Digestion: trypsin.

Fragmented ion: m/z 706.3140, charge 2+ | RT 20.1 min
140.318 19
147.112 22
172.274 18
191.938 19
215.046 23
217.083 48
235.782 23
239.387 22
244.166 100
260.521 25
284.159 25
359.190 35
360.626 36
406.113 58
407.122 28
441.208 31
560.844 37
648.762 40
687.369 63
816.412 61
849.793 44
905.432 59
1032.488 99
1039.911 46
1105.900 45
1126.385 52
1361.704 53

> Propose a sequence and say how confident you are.
ESYSEESIQDPK, 99%

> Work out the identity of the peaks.
mz,ion
147.112,y1+
244.166,y2+
359.190,y3+
687.369,y6+
816.412,y7+
1032.488,y9+
217.083,b2+

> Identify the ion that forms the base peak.
The ion at m/z 244.166 is y2+, corresponding to the last 2 residues (PK), charge 1+.

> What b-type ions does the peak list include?
b2.

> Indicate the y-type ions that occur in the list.
y1, y2, y3, y6, y7 and y9.

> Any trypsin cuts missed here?
Zero missed sites.